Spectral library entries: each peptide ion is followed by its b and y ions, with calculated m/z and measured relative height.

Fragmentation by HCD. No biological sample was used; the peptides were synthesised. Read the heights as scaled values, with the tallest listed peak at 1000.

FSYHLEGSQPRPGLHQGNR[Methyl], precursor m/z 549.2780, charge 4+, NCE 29
productMz 189.135; h 40; ann y1 / productMz 235.108; h 240; ann b2
productMz 244.632; h 40; ann y4^2 / productMz 313.162; h 170; ann y5^2
productMz 360.199; h 380; ann y3 / productMz 382.548; h 60; ann y10^3
productMz 389.182; h 30; ann b6^2 / productMz 446.741; h 50; ann y8^2
productMz 473.252; h 230; ann y13^3 / productMz 486.237; h 30; ann b13^3
productMz 488.258; h 720; ann y4 / productMz 516.266; h 420; ann y14^3
productMz 535.230; h 220; ann b4 / productMz 553.961; h 660; ann y15^3
productMz 569.618; h 140; ann b15^3 / productMz 573.318; h 650; ann y10^2
productMz 599.647; h 1000; ann y16^3 / productMz 612.304; h 110; ann b16^3
productMz 637.347; h 110; ann y11^2 / productMz 648.314; h 180; ann b5
productMz 654.001; h 590; ann y17^3 / productMz 680.863; h 50; ann y12^2
productMz 683.012; h 320; ann y18^3 / productMz 709.374; h 690; ann y13^2
productMz 728.852; h 140; ann b13^2 / productMz 773.895; h 550; ann y14^2
productMz 785.394; h 510; ann b14^2 / productMz 830.437; h 360; ann y15^2
productMz 853.924; h 150; ann b15^2

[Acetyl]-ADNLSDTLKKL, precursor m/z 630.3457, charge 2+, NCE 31
productMz 132.102; h 60; ann y1 / productMz 229.082; h 230; ann b2
productMz 260.197; h 440; ann y2 / productMz 343.125; h 900; ann b3
productMz 388.292; h 230; ann y3 / productMz 402.745; h 20; ann y7^2
productMz 456.209; h 410; ann b4 / productMz 459.287; h 70; ann y8^2
productMz 501.376; h 70; ann y4 / productMz 516.308; h 270; ann y9^2
productMz 543.241; h 100; ann b5 / productMz 573.822; h 460; ann y10^2
productMz 602.424; h 200; ann y5 / productMz 658.268; h 20; ann b6
productMz 717.451; h 180; ann y6 / productMz 759.316; h 100; ann b7
productMz 804.483; h 1000; ann y7 / productMz 872.400; h 10; ann b8
productMz 917.567; h 220; ann y8 / productMz 1031.609; h 80; ann y9
productMz 1128.589; h 40; ann b10 / productMz 1146.636; h 80; ann y10

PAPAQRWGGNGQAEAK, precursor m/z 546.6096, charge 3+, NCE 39
productMz 147.113; h 1000; ann y1 / productMz 169.097; h 850; ann b2
productMz 218.150; h 810; ann y2 / productMz 347.193; h 110; ann y3
productMz 418.230; h 220; ann y4 / productMz 546.288; h 260; ann y5
productMz 546.770; h 150; ann b11^2 / productMz 587.292; h 70; ann y11^2
productMz 603.310; h 80; ann y6 / productMz 651.321; h 90; ann y12^2
productMz 686.839; h 380; ann y13^2 / productMz 717.353; h 90; ann y7
productMz 735.366; h 500; ann y14^2 / productMz 770.884; h 90; ann y15^2
productMz 831.396; h 70; ann y9 / productMz 1017.475; h 60; ann y10
productMz 1092.533; h 50; ann b11

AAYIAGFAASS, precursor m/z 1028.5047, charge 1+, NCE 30
productMz 193.082; h 80; ann y2 / productMz 264.119; h 60; ann y3
productMz 306.145; h 1000; ann b3 / productMz 335.156; h 20; ann y4
productMz 419.229; h 410; ann b4 / productMz 490.266; h 200; ann b5
productMz 539.246; h 50; ann y6 / productMz 547.287; h 240; ann b6
productMz 610.283; h 50; ann y7 / productMz 694.356; h 320; ann b7
productMz 723.367; h 130; ann y8 / productMz 765.393; h 170; ann b8
productMz 836.430; h 100; ann b9

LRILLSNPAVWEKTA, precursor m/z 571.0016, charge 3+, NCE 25
productMz 191.103; h 80; ann y2 / productMz 270.192; h 10; ann b2
productMz 305.226; h 20; ann b5^2 / productMz 317.663; h 70; ann y5^2
productMz 319.198; h 150; ann y3 / productMz 367.198; h 110; ann y6^2
productMz 405.763; h 220; ann b7^2 / productMz 448.240; h 170; ann y4
productMz 451.243; h 650; ann y8^2 / productMz 454.290; h 380; ann b8^2
productMz 489.808; h 310; ann b9^2 / productMz 496.361; h 60; ann b4
productMz 508.264; h 20; ann y9^2 / productMz 539.343; h 90; ann b10^2
productMz 609.445; h 110; ann b5 / productMz 632.382; h 30; ann b11^2
productMz 634.320; h 740; ann y5 / productMz 696.477; h 100; ann b6
productMz 696.904; h 10; ann b12^2 / productMz 733.388; h 610; ann y6
productMz 760.951; h 10; ann b13^2 / productMz 804.425; h 100; ann y7
productMz 810.520; h 1000; ann b7 / productMz 901.478; h 170; ann y8
productMz 978.609; h 210; ann b9 / productMz 1077.678; h 80; ann b10
productMz 1392.800; h 10; ann b12

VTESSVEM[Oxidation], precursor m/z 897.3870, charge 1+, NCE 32
productMz 166.053; h 625; ann y1 / productMz 201.123; h 359; ann b2
productMz 295.096; h 1000; ann y2 / productMz 330.166; h 219; ann b3
productMz 394.164; h 312; ann y3 / productMz 417.198; h 203; ann b4
productMz 481.196; h 172; ann y4 / productMz 504.230; h 281; ann b5
productMz 568.228; h 141; ann y5 / productMz 603.298; h 94; ann b6
productMz 697.271; h 47; ann y6 / productMz 732.341; h 62; ann b7

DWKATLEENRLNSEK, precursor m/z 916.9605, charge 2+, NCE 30
productMz 147.113; h 160; ann y1 / productMz 302.114; h 260; ann b2
productMz 430.208; h 170; ann b3 / productMz 501.246; h 520; ann b4
productMz 602.293; h 180; ann b5 / productMz 715.377; h 150; ann b6
productMz 766.407; h 1000; ann y13^2 / productMz 843.908; h 250; ann b14^2
productMz 844.420; h 260; ann b7 / productMz 859.447; h 990; ann y14^2
productMz 860.458; h 210; ann y7 / productMz 989.501; h 250; ann y8
productMz 1118.544; h 480; ann y9 / productMz 1231.628; h 380; ann y10
productMz 1332.675; h 460; ann y11 / productMz 1403.713; h 470; ann y12

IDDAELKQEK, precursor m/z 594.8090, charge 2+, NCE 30
productMz 147.113; h 167; ann y1 / productMz 229.118; h 333; ann b2
productMz 276.155; h 83; ann y2 / productMz 344.145; h 333; ann b3
productMz 404.214; h 139; ann y3 / productMz 415.182; h 83; ann b4
productMz 423.240; h 222; ann y7^2 / productMz 480.753; h 694; ann y8^2
productMz 532.309; h 306; ann y4 / productMz 538.267; h 1000; ann y9^2
productMz 544.225; h 194; ann b5 / productMz 645.393; h 361; ann y5
productMz 774.436; h 333; ann y6 / productMz 845.473; h 306; ann y7
productMz 913.463; h 56; ann b8 / productMz 960.500; h 611; ann y8
productMz 1042.505; h 111; ann b9 / productMz 1075.527; h 639; ann y9